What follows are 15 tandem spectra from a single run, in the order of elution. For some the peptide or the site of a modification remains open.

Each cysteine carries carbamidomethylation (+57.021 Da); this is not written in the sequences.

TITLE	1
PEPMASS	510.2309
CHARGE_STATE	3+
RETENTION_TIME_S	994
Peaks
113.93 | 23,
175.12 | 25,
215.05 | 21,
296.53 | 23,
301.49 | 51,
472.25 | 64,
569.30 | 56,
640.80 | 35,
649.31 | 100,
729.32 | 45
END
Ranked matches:
1) ACAERDEQPPAER (good, 90%)
Molecular formula: C60H97N21O24S
Precursor mass error: -1.8 ppm
Interpreted peaks: y1 (175.12), y4 (472.25), y5 (569.30), y11²⁺ (649.31), y12²⁺ (729.32), y11-NH3²⁺ (640.80)

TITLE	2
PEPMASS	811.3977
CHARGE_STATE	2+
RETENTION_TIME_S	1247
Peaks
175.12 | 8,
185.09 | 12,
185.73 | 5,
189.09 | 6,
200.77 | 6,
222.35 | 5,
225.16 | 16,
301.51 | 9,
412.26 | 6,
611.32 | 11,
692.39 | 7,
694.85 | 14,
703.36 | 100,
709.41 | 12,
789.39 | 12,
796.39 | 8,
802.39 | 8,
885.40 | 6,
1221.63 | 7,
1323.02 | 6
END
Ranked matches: unknown

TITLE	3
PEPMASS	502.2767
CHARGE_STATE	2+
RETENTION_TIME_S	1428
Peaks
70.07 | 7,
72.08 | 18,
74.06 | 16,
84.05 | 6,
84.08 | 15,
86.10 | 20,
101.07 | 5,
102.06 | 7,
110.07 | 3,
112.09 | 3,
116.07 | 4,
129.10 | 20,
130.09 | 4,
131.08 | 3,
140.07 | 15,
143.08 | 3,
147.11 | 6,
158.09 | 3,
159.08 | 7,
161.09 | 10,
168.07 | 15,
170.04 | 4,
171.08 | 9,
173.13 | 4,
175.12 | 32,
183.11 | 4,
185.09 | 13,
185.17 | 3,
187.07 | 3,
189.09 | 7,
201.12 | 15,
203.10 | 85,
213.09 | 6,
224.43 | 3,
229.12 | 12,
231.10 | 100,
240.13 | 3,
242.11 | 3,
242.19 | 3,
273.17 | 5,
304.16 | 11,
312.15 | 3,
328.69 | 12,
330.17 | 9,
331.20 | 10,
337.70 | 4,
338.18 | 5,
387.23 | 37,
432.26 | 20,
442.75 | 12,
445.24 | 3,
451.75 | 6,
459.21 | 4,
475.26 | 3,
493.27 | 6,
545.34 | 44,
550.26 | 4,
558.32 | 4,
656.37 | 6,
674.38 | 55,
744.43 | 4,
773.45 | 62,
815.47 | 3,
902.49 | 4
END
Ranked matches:
1) TSASVLNPSK (good, 95%)
Molecular formula: C42H74N12O16
Precursor mass error: +4.3 ppm
Interpreted peaks: y1 (147.11), y3 (331.20), y4 (445.24), y5 (558.32), y7 (744.43), y8 (815.47), y9 (902.49), y9²⁺ (451.75), b2 (189.09), y1-H2O (129.10), y1-NH3 (130.09), y9-H2O²⁺ (442.75), b2-H2O (171.08), b3-H2O (242.11), a1 (74.06), a2 (161.09), precursor-H2O²⁺ (493.27), Imm-P (70.07), Imm-V (72.08), Imm-K-NH3 (84.08), Imm-L/I (86.10)

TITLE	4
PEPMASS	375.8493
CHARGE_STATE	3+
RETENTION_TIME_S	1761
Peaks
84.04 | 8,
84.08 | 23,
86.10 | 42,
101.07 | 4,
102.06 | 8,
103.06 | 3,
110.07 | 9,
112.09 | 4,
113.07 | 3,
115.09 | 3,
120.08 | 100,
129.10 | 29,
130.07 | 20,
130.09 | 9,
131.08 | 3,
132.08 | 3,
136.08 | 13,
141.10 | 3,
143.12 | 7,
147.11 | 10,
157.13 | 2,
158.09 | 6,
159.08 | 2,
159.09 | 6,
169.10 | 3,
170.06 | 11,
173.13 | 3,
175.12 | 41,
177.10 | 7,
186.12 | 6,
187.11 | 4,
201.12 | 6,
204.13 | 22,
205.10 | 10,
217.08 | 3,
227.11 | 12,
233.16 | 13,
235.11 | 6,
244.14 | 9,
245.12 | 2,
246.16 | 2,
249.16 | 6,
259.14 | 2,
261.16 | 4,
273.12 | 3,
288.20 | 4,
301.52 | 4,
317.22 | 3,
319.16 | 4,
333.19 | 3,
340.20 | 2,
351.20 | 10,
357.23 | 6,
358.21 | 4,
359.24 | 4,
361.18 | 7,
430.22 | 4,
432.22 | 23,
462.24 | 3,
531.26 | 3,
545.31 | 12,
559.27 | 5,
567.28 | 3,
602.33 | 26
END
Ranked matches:
1) TDYGRAESAR (tentative, 60%)
Interpreted peaks: y1 (175.12), y2 (246.16), y3 (333.19), y4 (462.24), b2 (217.08), y1-NH3 (158.09), Imm-E-H2O (84.04), Imm-E (102.06), Imm-R-NH3 (112.09), Imm-Y (136.08)

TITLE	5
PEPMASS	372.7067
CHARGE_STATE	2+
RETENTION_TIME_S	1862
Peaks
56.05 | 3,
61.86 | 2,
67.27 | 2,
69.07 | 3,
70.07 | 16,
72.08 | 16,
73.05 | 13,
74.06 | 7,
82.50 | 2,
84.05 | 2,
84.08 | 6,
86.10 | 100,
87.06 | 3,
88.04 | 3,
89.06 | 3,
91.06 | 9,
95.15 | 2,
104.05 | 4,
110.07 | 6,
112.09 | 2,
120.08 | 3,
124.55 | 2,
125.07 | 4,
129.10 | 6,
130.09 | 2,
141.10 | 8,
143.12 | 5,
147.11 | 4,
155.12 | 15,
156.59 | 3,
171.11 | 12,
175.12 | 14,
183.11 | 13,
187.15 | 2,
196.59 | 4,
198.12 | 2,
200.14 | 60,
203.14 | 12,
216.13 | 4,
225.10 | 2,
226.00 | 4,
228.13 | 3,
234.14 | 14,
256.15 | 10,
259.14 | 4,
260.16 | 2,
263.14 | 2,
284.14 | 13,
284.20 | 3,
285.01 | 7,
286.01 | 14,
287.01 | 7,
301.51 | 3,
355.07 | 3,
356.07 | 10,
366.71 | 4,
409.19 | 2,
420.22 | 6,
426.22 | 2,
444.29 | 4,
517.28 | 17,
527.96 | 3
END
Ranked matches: unassigned

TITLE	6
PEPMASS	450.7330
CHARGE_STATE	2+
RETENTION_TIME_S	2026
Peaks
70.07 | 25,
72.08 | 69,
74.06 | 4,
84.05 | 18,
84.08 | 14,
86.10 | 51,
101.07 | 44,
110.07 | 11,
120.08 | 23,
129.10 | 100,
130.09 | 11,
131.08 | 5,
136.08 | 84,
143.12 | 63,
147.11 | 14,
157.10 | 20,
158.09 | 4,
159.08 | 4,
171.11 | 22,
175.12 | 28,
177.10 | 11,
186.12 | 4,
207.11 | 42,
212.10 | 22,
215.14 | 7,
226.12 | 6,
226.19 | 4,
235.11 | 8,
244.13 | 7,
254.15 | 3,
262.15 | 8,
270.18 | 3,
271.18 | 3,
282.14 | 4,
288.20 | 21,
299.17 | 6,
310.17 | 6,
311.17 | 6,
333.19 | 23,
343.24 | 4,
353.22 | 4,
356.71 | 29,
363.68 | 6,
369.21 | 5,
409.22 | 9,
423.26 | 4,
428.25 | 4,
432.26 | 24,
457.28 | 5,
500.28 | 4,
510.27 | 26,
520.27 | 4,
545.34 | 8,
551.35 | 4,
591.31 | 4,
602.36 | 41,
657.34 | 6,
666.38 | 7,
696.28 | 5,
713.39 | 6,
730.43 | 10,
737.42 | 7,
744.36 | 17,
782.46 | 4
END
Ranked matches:
1) GVSFTAYR (fair, 75%)
Interpreted peaks: y1 (175.12), y3 (409.22), y4 (510.27), y5 (657.34), y6 (744.36), b2 (157.10), b3 (244.13), y1-NH3 (158.09), y6-H2O²⁺ (363.68), b3-H2O (226.12), a2 (129.10), Imm-V (72.08), Imm-T (74.06), Imm-F (120.08), Imm-Y (136.08)
Looks chimeric with: GLQGLVASR, charge 2, m/z 450.77; its peaks: b2 (171.11), y2 (262.15), b3 (299.17), y3 (333.19), y4 (432.26), y5 (545.34), y6 (602.36)

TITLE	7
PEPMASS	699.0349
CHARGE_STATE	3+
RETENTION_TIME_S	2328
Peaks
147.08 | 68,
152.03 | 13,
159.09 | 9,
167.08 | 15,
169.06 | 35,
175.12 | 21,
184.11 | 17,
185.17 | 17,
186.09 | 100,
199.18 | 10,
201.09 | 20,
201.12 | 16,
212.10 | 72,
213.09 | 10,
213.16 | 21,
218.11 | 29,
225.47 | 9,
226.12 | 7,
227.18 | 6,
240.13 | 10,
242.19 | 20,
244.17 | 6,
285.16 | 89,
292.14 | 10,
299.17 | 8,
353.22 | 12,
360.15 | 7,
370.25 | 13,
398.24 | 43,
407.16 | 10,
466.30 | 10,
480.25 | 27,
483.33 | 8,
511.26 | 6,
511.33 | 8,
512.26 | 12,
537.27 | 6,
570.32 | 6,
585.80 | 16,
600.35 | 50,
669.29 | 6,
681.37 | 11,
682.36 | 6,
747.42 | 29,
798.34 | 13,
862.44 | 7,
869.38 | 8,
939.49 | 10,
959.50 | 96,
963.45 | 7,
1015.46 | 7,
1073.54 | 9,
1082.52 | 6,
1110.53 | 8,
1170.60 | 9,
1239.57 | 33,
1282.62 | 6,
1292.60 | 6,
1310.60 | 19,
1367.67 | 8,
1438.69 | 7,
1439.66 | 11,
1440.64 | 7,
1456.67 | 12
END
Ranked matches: not identified

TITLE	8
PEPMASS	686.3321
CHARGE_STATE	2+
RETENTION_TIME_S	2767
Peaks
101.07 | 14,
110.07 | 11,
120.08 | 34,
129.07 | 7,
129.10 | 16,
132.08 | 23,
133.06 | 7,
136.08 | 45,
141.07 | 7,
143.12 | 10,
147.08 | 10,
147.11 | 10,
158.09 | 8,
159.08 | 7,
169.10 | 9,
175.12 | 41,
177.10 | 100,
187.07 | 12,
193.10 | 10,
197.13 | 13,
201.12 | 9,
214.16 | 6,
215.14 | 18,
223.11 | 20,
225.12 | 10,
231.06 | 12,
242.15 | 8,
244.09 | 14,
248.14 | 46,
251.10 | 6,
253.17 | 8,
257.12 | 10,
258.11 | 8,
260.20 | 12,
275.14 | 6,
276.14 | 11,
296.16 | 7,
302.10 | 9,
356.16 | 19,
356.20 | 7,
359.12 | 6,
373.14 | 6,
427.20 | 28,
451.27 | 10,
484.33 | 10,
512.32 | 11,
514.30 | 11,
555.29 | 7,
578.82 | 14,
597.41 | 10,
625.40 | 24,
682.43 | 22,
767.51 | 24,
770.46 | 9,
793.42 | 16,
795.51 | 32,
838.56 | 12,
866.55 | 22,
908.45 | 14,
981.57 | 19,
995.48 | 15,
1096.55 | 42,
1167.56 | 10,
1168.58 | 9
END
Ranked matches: unknown
Part of the spectrum fits: IRELLGLADDQGA, charge 2, m/z 685.87; its peaks: y2 (147.08), y3 (275.14), b4 (512.32), b5 (625.40), b6 (682.43), b7 (795.51), b8 (866.55), b9 (981.57)

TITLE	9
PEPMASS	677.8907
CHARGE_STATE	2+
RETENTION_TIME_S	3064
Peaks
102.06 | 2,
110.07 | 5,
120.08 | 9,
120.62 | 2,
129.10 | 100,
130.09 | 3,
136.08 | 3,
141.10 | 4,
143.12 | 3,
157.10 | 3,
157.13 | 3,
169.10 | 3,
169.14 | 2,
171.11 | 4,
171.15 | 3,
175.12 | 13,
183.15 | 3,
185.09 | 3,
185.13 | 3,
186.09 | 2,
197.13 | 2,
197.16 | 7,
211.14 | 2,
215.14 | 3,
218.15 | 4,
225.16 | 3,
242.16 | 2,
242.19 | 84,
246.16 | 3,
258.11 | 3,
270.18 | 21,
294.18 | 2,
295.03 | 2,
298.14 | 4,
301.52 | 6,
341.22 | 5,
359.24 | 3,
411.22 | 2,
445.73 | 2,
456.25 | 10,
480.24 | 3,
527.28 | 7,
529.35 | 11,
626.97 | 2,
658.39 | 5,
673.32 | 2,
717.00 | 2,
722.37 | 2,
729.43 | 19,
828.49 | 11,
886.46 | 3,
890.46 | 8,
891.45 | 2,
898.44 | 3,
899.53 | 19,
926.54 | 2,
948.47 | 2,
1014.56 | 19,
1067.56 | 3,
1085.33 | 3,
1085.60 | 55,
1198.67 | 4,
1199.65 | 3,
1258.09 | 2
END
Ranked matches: no reliable match

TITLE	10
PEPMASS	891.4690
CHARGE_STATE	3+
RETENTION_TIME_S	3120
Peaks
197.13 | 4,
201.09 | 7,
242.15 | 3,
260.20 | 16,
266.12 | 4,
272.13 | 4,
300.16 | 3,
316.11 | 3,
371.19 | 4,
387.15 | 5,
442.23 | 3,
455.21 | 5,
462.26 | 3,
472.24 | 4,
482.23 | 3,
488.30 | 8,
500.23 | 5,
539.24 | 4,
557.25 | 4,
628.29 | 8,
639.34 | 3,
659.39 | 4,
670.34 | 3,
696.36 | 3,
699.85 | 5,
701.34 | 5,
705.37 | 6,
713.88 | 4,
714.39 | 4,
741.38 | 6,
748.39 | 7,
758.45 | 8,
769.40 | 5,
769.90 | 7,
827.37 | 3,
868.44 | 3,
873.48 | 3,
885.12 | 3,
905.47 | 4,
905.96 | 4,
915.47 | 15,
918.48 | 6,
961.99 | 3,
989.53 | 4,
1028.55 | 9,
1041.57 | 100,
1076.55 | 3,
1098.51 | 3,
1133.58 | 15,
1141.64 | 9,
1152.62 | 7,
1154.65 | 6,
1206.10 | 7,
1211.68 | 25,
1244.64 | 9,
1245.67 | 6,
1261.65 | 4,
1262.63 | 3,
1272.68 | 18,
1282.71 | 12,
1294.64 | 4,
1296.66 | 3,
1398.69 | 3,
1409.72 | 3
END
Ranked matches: unassigned
Part of the spectrum fits: AEADLAGLPADVSQVAVR, charge 2, m/z 891.48; its peaks: b2 (201.09), b3 (272.13), b4 (387.15), b5 (500.23), b7 (628.29), b8 (741.38), y7 (758.45), y8 (873.48), y10 (1041.57), y11 (1154.65), y12 (1211.68), y13 (1282.71)

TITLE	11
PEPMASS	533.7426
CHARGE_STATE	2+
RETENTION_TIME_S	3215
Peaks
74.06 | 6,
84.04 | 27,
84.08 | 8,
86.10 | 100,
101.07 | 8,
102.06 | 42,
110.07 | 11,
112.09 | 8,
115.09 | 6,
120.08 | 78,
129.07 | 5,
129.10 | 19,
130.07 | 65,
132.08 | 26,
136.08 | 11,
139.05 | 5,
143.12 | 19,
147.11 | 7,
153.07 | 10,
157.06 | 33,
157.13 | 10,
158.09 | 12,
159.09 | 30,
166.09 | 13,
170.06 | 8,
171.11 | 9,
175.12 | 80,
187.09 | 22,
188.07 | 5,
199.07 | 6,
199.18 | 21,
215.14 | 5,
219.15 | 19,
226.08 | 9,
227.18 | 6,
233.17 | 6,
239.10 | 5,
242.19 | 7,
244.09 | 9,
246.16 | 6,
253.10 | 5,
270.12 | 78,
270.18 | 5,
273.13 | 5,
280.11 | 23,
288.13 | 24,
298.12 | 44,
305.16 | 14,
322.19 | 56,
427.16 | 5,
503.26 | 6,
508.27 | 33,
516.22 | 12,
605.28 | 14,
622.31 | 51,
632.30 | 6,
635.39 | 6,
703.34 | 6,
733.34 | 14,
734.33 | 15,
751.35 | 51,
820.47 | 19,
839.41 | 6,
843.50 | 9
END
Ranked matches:
1) EWENWFR (good, 95%)
Molecular formula: C51H63N13O13
Precursor mass error: +3.6 ppm
Interpreted peaks: y1 (175.12), y2 (322.19), y3 (508.27), y4 (622.31), y5 (751.35), y1-NH3 (158.09), y2-NH3 (305.16), y4-NH3 (605.28), y5-H2O (733.34), b2-H2O (298.12), b3-H2O (427.16), a1 (102.06), a2 (288.13), int. EN-H2O (226.08), int. EN (244.09), Imm-E-H2O (84.04), Imm-R-NH3 (112.09), Imm-F (120.08), Imm-W (159.09)

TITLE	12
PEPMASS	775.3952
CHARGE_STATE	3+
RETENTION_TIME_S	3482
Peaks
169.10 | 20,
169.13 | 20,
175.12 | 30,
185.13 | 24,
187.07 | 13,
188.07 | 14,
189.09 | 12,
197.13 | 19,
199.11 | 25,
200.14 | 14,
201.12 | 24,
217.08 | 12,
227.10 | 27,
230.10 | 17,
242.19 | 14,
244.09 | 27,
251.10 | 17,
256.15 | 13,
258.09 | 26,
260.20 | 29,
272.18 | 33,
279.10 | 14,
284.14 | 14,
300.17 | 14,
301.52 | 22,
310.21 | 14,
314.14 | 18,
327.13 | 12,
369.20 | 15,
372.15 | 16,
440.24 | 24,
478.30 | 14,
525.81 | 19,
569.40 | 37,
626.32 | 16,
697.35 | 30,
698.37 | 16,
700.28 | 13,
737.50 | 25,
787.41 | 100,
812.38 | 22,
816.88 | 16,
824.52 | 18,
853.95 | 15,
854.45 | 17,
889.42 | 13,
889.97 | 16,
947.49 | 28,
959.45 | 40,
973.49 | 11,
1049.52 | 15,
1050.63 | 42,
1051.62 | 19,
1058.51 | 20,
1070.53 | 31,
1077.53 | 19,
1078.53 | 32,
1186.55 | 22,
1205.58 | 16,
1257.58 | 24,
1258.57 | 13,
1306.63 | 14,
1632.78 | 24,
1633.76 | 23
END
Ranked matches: unknown

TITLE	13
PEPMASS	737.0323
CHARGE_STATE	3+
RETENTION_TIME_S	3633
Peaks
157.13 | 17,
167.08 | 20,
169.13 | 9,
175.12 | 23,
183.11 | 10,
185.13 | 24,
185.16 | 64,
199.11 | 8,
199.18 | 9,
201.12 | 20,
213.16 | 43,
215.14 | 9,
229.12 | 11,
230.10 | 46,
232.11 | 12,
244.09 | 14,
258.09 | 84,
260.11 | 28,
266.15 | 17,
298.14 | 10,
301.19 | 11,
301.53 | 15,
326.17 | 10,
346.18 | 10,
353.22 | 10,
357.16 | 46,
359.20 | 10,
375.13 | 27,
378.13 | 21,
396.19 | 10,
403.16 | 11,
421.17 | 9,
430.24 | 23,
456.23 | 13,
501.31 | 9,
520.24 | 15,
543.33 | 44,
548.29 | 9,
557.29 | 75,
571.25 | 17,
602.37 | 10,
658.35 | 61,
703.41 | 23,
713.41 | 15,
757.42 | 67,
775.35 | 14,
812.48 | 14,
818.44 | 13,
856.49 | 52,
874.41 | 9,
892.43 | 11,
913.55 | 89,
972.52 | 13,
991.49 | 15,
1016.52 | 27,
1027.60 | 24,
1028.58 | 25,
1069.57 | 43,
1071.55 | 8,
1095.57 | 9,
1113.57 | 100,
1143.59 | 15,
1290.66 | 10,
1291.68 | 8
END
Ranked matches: unassigned

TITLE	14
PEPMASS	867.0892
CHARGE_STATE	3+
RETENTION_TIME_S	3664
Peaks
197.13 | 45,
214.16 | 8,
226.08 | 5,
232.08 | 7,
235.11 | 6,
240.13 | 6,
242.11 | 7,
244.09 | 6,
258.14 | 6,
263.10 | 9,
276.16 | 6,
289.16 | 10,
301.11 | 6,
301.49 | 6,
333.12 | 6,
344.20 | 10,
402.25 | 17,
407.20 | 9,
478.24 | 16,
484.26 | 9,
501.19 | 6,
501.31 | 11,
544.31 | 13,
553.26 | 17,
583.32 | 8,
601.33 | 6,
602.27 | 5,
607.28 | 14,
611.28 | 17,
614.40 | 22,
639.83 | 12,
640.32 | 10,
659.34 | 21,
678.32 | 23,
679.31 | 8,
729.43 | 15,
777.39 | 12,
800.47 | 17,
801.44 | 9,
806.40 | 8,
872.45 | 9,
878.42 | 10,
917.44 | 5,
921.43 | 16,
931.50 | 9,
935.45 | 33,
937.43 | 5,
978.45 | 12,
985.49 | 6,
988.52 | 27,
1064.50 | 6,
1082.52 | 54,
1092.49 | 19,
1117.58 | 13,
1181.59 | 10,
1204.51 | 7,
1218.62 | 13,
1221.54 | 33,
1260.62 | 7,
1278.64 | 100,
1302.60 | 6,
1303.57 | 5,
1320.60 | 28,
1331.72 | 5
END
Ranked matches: unidentified
Part of the spectrum fits: KAGTSVDFDGNEVPVFGTVAEAMEK, charge 3, m/z 866.75; its peaks: y2 (276.16), y3 (407.20), y4 (478.24), b6 (544.31), y5 (607.28), b7 (659.34), y8 (878.42), b9 (921.43), y9 (935.45), y10 (1082.52), b11 (1092.49), y11 (1181.59), b12 (1221.54), y12 (1278.64), b13 (1320.60)

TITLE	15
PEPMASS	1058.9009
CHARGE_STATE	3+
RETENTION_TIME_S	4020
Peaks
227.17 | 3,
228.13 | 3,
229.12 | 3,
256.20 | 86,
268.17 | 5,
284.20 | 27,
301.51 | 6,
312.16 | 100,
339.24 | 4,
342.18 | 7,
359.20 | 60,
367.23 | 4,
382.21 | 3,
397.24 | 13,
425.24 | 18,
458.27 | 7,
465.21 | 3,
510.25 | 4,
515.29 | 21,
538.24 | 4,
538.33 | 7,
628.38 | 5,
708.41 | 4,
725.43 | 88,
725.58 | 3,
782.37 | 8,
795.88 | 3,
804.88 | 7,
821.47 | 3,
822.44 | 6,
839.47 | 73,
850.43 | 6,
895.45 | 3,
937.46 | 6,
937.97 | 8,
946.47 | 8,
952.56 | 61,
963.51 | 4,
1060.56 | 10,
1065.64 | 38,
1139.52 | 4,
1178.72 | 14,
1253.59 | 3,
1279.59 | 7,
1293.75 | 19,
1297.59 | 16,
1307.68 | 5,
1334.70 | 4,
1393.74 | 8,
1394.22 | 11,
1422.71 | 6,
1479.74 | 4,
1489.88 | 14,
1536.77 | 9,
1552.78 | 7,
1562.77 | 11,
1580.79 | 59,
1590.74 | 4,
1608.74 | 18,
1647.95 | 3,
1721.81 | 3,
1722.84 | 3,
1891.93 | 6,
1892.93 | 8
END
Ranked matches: unknown

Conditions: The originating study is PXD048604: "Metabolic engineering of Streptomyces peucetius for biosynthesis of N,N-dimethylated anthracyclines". The sample was sourced from Streptomyces peucetius subsp. caesius. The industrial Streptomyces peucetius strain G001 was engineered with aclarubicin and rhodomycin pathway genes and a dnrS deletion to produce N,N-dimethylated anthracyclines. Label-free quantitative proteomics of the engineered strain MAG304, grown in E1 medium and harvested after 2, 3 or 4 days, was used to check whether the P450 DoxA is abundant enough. The digest was prepared with trypsin. Tandem mass spectra were obtained on Q Exactive HF by means of HCD fragmentation.